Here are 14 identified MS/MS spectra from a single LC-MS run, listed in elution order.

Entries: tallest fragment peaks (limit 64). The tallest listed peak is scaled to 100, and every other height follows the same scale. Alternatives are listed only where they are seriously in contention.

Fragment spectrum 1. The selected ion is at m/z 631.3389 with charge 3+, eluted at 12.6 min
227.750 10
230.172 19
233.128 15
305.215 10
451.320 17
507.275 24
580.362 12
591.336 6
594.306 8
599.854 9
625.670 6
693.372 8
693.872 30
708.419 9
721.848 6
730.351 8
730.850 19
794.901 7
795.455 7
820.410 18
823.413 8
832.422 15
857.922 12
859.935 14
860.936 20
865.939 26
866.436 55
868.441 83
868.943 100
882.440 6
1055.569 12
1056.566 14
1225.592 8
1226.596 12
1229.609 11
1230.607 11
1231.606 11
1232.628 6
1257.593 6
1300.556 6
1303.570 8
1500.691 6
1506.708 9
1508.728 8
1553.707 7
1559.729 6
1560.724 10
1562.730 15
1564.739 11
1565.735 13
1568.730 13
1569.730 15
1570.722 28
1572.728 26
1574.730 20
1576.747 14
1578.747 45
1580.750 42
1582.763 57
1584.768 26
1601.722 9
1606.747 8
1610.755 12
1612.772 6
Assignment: (+304.21)-SDSSRPYSQEK(+304.21)
Confidence in the match: 0.90
Precursor mass error: +0.9 ppm
Explained intensity: 13%
Marked peaks: {"tag ion": 305.215, "y(1)": 451.320, "b(2)": 507.275, "y(2)": 580.362, "b(3)": 594.306, "y(9)²⁺": 693.372, "y(3)": 708.419, "y(4)": 795.455, "b(5)-NH3": 820.410, "y(6)": 1055.569, "y(6) M+1": 1056.566}

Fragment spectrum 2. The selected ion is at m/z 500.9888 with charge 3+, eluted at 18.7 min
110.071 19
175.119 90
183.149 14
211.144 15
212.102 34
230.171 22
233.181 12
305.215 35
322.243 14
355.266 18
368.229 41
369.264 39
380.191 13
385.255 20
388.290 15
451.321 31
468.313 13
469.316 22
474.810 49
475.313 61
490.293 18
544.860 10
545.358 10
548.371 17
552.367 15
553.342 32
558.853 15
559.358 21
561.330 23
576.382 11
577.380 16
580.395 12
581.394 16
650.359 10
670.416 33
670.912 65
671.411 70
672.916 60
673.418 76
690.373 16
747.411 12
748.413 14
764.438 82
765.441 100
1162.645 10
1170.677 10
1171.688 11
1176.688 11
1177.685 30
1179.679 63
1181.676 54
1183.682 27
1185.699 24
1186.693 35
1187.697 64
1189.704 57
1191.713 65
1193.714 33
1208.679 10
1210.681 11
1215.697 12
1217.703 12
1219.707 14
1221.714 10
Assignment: (+304.21)-K(+304.21)PNPAPLR
Confidence in the match: 0.95
Precursor mass error: +0.8 ppm
Explained intensity: 23%
Marked peaks: {"y(1)": 175.119, "tag ion": 305.215, "y(3)-NH3": 368.229, "b(1)²⁺": 369.264, "int. PNPA": 380.191, "y(3)": 385.255, "b(3)²⁺": 474.810, "y(5)": 553.342, "b(5)²⁺": 558.853, "y(6)-NH3": 650.359, "y(7)-NH3": 747.411, "y(7)": 764.438}

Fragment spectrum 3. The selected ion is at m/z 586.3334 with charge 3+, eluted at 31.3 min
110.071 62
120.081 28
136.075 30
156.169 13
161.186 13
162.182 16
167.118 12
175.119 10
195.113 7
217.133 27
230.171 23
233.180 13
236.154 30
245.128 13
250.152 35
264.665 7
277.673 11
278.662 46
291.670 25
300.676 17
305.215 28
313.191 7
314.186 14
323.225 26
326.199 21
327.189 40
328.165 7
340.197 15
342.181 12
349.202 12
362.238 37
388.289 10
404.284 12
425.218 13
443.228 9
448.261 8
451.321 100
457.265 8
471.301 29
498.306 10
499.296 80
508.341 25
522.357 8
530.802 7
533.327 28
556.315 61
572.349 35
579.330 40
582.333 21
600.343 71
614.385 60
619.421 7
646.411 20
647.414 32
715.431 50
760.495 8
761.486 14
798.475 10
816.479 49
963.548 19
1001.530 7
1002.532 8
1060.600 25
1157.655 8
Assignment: (+304.21)-GHTPPFTTYK(+304.21)
Confidence in the match: 0.99
Precursor mass error: -1.2 ppm
Explained intensity: 63%
Marked peaks: {"imm(H)": 110.071, "imm(F)": 120.081, "imm(Y)": 136.075, "int. PP-CO": 167.118, "int. PP": 195.113, "int. PF-CO": 217.133, "int. PF": 245.128, "b(2)²⁺": 250.152, "b(3)-H2O²⁺": 291.670, "b(3)²⁺": 300.676, "tag ion": 305.215, "b(4)-H2O²⁺": 340.197, "int. PPF": 342.181, "b(4)²⁺": 349.202, "b(1)": 362.238, "int. TPPF": 443.228, "y(1)": 451.321, "a(2)": 471.301, "b(2)": 499.296, "y(6)²⁺": 530.802, "a(3)": 572.349, "y(7)²⁺": 579.330, "b(3)-H2O": 582.333, "b(3)": 600.343, "y(2)": 614.385, "y(3)": 715.431, "y(4)-H2O": 798.475, "y(4)": 816.479, "y(5)": 963.548, "y(6)": 1060.600, "y(7)": 1157.655}

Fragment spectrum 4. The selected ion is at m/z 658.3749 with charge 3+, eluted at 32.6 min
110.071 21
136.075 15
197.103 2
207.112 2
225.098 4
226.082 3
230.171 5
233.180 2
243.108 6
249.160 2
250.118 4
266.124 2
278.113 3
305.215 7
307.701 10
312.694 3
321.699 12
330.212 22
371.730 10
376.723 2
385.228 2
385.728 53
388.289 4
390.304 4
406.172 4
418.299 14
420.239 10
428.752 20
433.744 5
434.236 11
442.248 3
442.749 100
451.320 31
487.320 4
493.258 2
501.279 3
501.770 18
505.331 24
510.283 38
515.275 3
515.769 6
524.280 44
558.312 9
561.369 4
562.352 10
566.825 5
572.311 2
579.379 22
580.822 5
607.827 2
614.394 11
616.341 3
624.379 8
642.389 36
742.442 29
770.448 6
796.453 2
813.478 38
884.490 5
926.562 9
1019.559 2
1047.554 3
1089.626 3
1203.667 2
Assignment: (+304.21)-ISHQNYIAYQK(+304.21)
Confidence in the match: 0.99
Precursor mass error: +0.1 ppm
Explained intensity: 78%
Marked peaks: {"imm(H)": 110.071, "imm(Y)": 136.075, "int. SH-CO": 197.103, "int. SH": 225.098, "int. QN": 243.108, "int. NY-CO": 250.118, "int. HQ": 266.124, "int. NY": 278.113, "tag ion": 305.215, "b(3)-H2O²⁺": 312.694, "b(3)²⁺": 321.699, "b(4)-H2O²⁺": 376.723, "b(4)²⁺": 385.728, "a(1)": 390.304, "int. QNY": 406.172, "b(1)": 418.299, "b(5)-H2O²⁺": 433.744, "b(5)-NH3²⁺": 434.236, "b(5)²⁺": 442.749, "y(1)": 451.320, "b(2)-H2O": 487.320, "b(2)": 505.331, "b(6)-H2O²⁺": 515.275, "b(6)-NH3²⁺": 515.769, "b(6)²⁺": 524.280, "y(2)-H2O": 561.369, "y(2)-NH3": 562.352, "b(7)-NH3²⁺": 572.311, "y(2)": 579.379, "b(7)²⁺": 580.822, "b(8)-NH3²⁺": 607.827, "a(3)": 614.394, "b(8)²⁺": 616.341, "b(3)-H2O": 624.379, "b(3)": 642.389, "y(3)": 742.442, "b(4)": 770.448, "y(4)-NH3": 796.453, "y(4)": 813.478, "b(5)": 884.490, "y(5)": 926.562, "a(6)": 1019.559, "b(6)": 1047.554, "y(6)": 1089.626, "y(7)": 1203.667}

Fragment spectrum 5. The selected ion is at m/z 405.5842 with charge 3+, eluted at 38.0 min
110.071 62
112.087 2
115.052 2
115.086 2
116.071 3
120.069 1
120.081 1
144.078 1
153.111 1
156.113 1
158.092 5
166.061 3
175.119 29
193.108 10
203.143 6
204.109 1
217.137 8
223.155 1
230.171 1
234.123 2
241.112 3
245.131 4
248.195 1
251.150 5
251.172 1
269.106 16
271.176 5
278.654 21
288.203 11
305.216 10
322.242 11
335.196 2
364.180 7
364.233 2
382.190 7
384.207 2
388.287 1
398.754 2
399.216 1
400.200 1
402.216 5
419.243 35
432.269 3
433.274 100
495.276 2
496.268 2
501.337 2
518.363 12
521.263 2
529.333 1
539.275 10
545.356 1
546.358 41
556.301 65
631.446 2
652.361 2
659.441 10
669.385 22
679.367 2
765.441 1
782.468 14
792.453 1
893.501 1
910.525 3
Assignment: (+304.21)-QIIHMLR
Confidence in the match: 0.99
Precursor mass error: +1.5 ppm
Explained intensity: 87%
Marked peaks: {"imm(H)": 110.071, "imm(R-NH3)": 112.087, "y(1)-NH3": 158.092, "y(1)": 175.119, "int. ML-CO": 217.137, "int. IH-CO": 223.155, "int. HM-CO": 241.112, "int. ML": 245.131, "int. IH": 251.150, "int. HM": 269.106, "y(2)-NH3": 271.176, "y(4)²⁺": 278.654, "y(2)": 288.203, "tag ion": 305.216, "y(5)²⁺": 335.196, "int. IIH": 364.233, "int. IHM": 382.190, "b(4)²⁺": 398.754, "y(3)-NH3": 402.216, "y(3)": 419.243, "b(1)": 433.274, "int. IIHM": 495.276, "a(2)": 518.363, "b(2)-NH3": 529.333, "y(4)-NH3": 539.275, "b(2)": 546.358, "y(4)": 556.301, "a(3)": 631.446, "y(5)-NH3": 652.361, "b(3)": 659.441, "y(5)": 669.385, "y(6)-NH3": 765.441, "y(6)": 782.468}

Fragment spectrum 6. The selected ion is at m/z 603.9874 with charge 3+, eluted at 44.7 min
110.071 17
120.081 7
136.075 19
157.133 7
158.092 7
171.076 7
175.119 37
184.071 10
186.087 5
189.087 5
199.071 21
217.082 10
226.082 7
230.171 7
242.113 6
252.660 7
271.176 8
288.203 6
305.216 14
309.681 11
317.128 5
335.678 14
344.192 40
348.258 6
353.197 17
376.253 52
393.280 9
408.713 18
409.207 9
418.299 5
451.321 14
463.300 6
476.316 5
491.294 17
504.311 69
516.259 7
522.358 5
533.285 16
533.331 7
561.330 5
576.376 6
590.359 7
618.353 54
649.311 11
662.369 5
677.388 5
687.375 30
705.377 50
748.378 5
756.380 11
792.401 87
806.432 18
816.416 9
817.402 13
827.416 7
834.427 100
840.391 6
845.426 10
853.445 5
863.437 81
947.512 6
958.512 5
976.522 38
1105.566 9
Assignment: (+304.21)-AQNSELASTANMLR
Confidence in the match: 0.99
Precursor mass error: +1.6 ppm
Explained intensity: 71%
Marked peaks: {"y(1)-NH3": 158.092, "int. ST-H2O": 171.076, "y(1)": 175.119, "int. AN": 186.087, "int. ST": 189.087, "int. SE-H2O": 199.071, "int. SE": 217.082, "y(2)-NH3": 271.176, "y(2)": 288.203, "tag ion": 305.216, "int. ANM": 317.128, "a(1)": 348.258, "b(1)": 376.253, "a(2)": 476.316, "b(2)": 504.311, "y(4)-NH3": 516.259, "y(4)": 533.285, "a(3)": 590.359, "b(3)": 618.353, "a(4)": 677.388, "b(4)-H2O": 687.375, "b(4)": 705.377, "y(7)": 792.401, "a(5)": 806.432, "b(5)-H2O": 816.416, "b(5)-NH3": 817.402, "b(5)": 834.427, "y(8)-H2O": 845.426, "y(8)": 863.437, "b(6)": 947.512, "y(9)-H2O": 958.512, "y(9)": 976.522}

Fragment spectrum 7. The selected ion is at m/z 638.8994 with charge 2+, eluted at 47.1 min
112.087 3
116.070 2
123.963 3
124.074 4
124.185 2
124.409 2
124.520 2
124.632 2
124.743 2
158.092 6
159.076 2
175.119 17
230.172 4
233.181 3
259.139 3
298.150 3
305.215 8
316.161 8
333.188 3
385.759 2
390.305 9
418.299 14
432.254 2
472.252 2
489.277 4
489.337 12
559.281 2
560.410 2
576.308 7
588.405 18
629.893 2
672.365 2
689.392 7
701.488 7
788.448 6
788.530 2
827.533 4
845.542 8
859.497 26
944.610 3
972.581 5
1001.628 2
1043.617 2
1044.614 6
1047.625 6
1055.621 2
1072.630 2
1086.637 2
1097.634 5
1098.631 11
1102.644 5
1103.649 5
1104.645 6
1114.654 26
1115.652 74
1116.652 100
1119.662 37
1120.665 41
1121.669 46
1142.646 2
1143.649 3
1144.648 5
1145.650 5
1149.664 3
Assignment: (+304.21)-IAVISGVGTR
Confidence in the match: 0.99
Precursor mass error: +0.6 ppm
Explained intensity: 29%
Marked peaks: {"imm(R-NH3)": 112.087, "y(1)-NH3": 158.092, "y(1)": 175.119, "y(2)-NH3": 259.139, "tag ion": 305.215, "y(3)-NH3": 316.161, "y(3)": 333.188, "a(1)": 390.305, "b(1)": 418.299, "y(4)": 432.254, "y(5)-NH3": 472.252, "y(5)": 489.277, "b(2)": 489.337, "y(6)-NH3": 559.281, "a(3)": 560.410, "y(6)": 576.308, "b(3)": 588.405, "prec-H2O²⁺": 629.893, "y(7)-NH3": 672.365, "y(7)": 689.392, "b(4)": 701.488, "b(6)-H2O": 827.533, "b(6)": 845.542, "y(9)": 859.497, "b(7)": 944.610, "b(8)": 1001.628}

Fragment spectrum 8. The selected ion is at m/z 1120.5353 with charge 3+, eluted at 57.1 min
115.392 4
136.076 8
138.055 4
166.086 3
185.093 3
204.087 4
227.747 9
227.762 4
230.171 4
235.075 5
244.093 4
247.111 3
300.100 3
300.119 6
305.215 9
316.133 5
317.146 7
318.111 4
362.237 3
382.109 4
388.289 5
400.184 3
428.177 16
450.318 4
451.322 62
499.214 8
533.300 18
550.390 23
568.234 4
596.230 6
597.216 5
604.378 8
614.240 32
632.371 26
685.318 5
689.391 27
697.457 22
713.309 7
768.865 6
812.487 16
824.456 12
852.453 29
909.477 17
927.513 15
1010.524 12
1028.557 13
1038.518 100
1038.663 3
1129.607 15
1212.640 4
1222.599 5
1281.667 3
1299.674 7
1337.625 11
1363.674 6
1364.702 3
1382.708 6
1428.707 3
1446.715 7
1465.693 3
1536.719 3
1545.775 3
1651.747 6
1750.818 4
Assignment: (+304.21)-GGNVGYGEPSDQADVVM(+15.99)SM(+15.99)TTDDFVK(+304.21)
Confidence in the match: 0.99
Precursor mass error: +0.3 ppm
Explained intensity: 83%
Marked peaks: {"imm(Y)": 136.076, "int. PS": 185.093, "int. M(+15.99)S": 235.075, "int. DQ": 244.093, "int. VM(+15.99)": 247.111, "int. PSD": 300.119, "tag ion": 305.215, "b(1)": 362.237, "int. M(+15.99)SM(+15.99)": 382.109, "int. PSDQ": 428.177, "y(1)": 451.322, "int. PSDQA": 499.214, "b(3)": 533.300, "y(2)": 550.390, "a(4)": 604.378, "int. PSDQAD": 614.240, "b(4)": 632.371, "b(5)": 689.391, "y(3)": 697.457, "y(4)": 812.487, "a(6)": 824.456, "b(6)": 852.453, "b(7)": 909.477, "y(5)": 927.513, "a(8)": 1010.524, "y(6)": 1028.557, "b(8)": 1038.518, "y(7)": 1129.607, "y(8)-CH4SO": 1212.640, "b(10)": 1222.599, "y(9)-CH4SO": 1299.674, "b(11)": 1337.625, "y(9)": 1363.674, "y(10)-CH4SO": 1446.715, "b(12)": 1465.693, "b(13)": 1536.719, "y(11)-CH4SO": 1545.775, "b(14)": 1651.747, "b(15)": 1750.818}

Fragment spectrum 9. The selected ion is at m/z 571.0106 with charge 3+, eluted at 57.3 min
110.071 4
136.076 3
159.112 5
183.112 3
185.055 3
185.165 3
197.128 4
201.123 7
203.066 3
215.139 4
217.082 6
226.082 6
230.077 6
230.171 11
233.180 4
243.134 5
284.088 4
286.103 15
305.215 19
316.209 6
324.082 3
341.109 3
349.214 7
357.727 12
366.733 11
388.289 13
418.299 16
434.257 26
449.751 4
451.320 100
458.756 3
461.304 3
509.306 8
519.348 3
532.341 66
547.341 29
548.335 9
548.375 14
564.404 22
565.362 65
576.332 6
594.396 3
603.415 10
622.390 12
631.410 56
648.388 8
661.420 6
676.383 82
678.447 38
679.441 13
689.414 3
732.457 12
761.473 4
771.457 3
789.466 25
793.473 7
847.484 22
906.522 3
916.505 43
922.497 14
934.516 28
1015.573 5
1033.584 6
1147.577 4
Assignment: (+304.21)-LNVTDSVINK(+304.21)
Confidence in the match: 0.99
Precursor mass error: -4.3 ppm
Explained intensity: 55%
Marked peaks: {"int. VT-H2O": 183.112, "int. DS-H2O": 185.055, "int. VT": 201.123, "int. DS": 203.066, "int. TD": 217.082, "tag ion": 305.215, "b(1)": 418.299, "y(1)": 451.320, "b(2)": 532.341, "y(2)-NH3": 548.335, "y(2)": 565.362, "a(3)": 603.415, "b(3)": 631.410, "y(3)-NH3": 661.420, "y(3)": 678.447, "b(4)": 732.457, "b(5)": 847.484, "a(6)": 906.522, "b(6)-H2O": 916.505, "b(6)": 934.516, "b(7)-H2O": 1015.573, "b(7)": 1033.584}

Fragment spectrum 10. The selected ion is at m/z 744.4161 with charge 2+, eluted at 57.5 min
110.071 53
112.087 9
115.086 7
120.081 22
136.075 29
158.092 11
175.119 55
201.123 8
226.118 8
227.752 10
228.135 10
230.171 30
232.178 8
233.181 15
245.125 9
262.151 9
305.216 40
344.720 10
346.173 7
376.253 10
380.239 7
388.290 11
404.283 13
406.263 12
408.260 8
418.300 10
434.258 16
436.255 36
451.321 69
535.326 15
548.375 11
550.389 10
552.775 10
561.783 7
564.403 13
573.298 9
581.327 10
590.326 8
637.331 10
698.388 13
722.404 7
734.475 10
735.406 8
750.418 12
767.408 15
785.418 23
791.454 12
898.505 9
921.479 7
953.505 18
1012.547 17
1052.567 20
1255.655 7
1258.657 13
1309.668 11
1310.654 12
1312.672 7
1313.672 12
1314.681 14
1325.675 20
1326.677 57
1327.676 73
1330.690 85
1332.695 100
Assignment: (+304.21)-MVYSINLTSR
Confidence in the match: 0.99
Precursor mass error: +2.6 ppm
Explained intensity: 30%
Marked peaks: {"imm(R-NH3)": 112.087, "imm(Y)": 136.075, "y(1)-NH3": 158.092, "y(1)": 175.119, "y(2)-NH3": 245.125, "y(2)": 262.151, "tag ion": 305.216, "y(3)-NH3": 346.173, "a(1)": 408.260, "b(1)": 436.255, "b(2)": 535.326, "y(5)-NH3": 573.298, "y(5)": 590.326, "b(3)": 698.388, "prec-H2O²⁺": 735.406, "b(4)-H2O": 767.408, "b(4)": 785.418, "b(5)": 898.505, "y(8)": 953.505, "b(6)": 1012.547, "y(9)": 1052.567}

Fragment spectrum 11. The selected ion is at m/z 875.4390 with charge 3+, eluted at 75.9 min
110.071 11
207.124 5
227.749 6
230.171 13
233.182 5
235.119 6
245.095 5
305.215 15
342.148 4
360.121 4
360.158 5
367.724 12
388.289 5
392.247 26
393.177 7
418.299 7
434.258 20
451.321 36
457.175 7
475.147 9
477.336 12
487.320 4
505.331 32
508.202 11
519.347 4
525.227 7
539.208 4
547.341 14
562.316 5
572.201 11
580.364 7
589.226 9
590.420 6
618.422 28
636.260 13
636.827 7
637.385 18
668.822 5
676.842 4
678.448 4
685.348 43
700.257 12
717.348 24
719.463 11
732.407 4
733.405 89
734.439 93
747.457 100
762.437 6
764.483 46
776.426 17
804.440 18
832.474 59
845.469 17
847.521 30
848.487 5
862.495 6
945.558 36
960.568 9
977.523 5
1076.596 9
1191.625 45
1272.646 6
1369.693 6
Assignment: (+304.21)-ELADVLMDPPM(+15.99)DDQPGEK(+304.21)
Confidence in the match: 0.99
Precursor mass error: -2.1 ppm
Explained intensity: 57%
Marked peaks: {"int. PM(+15.99)": 245.095, "tag ion": 305.215, "int. PPM(+15.99)": 342.148, "int. PM(+15.99)D": 360.121, "int. LMD": 360.158, "y(4)²⁺": 367.724, "b(1)": 434.258, "y(1)": 451.321, "int. DPPM(+15.99)": 457.175, "int. PM(+15.99)DD": 475.147, "a(2)": 519.347, "b(2)": 547.341, "int. PPM(+15.99)DD": 572.201, "y(2)": 580.364, "y(9)-CH4SO²⁺": 636.827, "y(3)": 637.385, "y(9)²⁺": 668.822, "y(10)-CH4SO²⁺": 685.348, "int. PPM(+15.99)DDQ": 700.257, "y(10)²⁺": 717.348, "b(4)": 733.405, "y(4)": 734.439, "b(5)": 832.474, "y(5)-NH3": 845.469, "y(5)": 862.495, "b(6)": 945.558, "y(6)": 977.523, "b(7)": 1076.596, "b(8)": 1191.625, "y(9)-CH4SO": 1272.646, "y(10)-CH4SO": 1369.693}

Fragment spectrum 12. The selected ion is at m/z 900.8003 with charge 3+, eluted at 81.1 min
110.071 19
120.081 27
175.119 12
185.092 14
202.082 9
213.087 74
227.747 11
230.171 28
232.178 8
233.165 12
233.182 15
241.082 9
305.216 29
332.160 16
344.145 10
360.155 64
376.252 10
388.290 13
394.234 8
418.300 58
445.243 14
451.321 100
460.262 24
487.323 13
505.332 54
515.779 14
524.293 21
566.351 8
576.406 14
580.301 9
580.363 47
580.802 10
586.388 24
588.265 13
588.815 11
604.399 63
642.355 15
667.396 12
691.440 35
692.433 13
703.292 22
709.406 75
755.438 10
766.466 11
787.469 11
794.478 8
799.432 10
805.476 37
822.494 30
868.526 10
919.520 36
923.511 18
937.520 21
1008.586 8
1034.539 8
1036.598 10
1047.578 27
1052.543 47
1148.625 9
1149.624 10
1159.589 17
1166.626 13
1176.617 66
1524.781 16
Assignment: (+304.21)-LSVSNNQEPDFIDDIEEK(+304.21)
Confidence in the match: 0.99
Precursor mass error: +0.1 ppm
Explained intensity: 72%
Marked peaks: {"imm(F)": 120.081, "int. PD-CO": 185.092, "int. SN": 202.082, "int. PD": 213.087, "tag ion": 305.216, "int. IDD": 344.145, "int. PDF": 360.155, "b(1)": 418.300, "y(1)": 451.321, "y(5)-H2O²⁺": 460.262, "b(2)-H2O": 487.323, "b(2)": 505.332, "a(3)": 576.406, "y(2)": 580.363, "b(3)-H2O": 586.388, "int. PDFID": 588.265, "b(3)": 604.399, "int. PDFIDD": 703.292, "y(3)": 709.406, "b(5)-H2O": 787.469, "b(5)": 805.476, "y(4)": 822.494, "b(6)": 919.520, "y(5)": 937.520, "y(6)-H2O": 1034.539, "b(7)": 1047.578, "y(6)": 1052.543, "a(8)": 1148.625, "a(8) M+1": 1149.624, "b(8)-NH3": 1159.589, "b(8)": 1176.617, "y(10)": 1524.781}

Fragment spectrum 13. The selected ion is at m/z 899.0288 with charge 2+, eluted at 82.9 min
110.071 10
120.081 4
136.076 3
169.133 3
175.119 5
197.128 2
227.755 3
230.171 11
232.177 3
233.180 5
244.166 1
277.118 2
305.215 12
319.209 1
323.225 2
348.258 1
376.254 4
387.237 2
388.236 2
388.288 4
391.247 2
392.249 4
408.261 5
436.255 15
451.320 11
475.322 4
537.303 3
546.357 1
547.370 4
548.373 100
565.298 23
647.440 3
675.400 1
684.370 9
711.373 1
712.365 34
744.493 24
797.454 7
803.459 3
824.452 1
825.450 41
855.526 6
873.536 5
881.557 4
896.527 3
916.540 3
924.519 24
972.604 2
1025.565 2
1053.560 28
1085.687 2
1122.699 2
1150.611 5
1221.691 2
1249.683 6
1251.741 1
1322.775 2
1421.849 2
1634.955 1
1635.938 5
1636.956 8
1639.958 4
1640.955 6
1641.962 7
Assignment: (+304.21)-MEFLVEPVPK(+304.21)
Confidence in the match: 0.99
Precursor mass error: +1.5 ppm
Explained intensity: 75%
Marked peaks: {"imm(F)": 120.081, "int. PV-CO": 169.133, "int. PV": 197.128, "int. EF": 277.118, "tag ion": 305.215, "a(1)": 408.261, "b(1)": 436.255, "y(1)": 451.320, "a(2)": 537.303, "y(2)": 548.373, "b(2)": 565.298, "y(3)": 647.440, "a(3)": 684.370, "b(3)": 712.365, "y(4)": 744.493, "a(4)": 797.454, "b(4)": 825.450, "y(5)-H2O": 855.526, "y(5)": 873.536, "a(5)": 896.527, "b(5)": 924.519, "y(6)": 972.604, "a(6)": 1025.565, "b(6)": 1053.560, "y(7)": 1085.687, "b(7)": 1150.611, "a(8)": 1221.691, "b(8)": 1249.683}

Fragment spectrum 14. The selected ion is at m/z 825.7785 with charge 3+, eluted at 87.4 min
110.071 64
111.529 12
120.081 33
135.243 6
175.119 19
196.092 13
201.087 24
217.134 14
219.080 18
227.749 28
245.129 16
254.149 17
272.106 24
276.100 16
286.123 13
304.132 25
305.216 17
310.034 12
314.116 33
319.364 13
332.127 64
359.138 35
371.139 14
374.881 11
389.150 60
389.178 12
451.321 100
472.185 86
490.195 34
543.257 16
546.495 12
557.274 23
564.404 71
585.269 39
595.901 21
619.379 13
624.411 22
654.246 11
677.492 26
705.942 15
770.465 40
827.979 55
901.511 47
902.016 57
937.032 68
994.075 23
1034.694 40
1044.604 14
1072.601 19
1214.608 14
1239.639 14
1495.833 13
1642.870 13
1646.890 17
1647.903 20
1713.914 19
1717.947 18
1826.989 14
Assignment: (+42.01)-ASMGTLAFDEYGRPFLIIK(+304.21)
Confidence in the match: 0.99
Precursor mass error: -2.7 ppm
Explained intensity: 67%
Marked peaks: {"imm(F)": 120.081, "b(2)": 201.087, "int. PF-CO": 217.134, "int. SM": 219.080, "int. PF": 245.129, "int. SMG": 276.100, "a(3)": 304.132, "tag ion": 305.216, "b(3)-H2O": 314.116, "b(3)": 332.127, "b(4)-H2O": 371.139, "b(4)": 389.150, "y(1)": 451.321, "b(5)-H2O": 472.185, "b(5)": 490.195, "y(2)": 564.404, "b(6)-H2O": 585.269, "y(7)²⁺": 595.901, "y(8)²⁺": 624.411, "y(3)": 677.492, "y(9)²⁺": 705.942, "y(10)²⁺": 770.465, "y(11)²⁺": 827.979, "y(12)²⁺": 901.511, "y(12)²⁺ M+1": 902.016, "y(13)²⁺": 937.032, "y(6)": 1034.694, "y(16)²⁺": 1072.601}

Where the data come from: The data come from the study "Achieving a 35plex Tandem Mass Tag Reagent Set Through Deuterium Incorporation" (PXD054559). Material from Homo sapiens was analysed. Sample conditions: material: cells. The digesting enzyme was trypsin. Acquired with HCD fragmentation.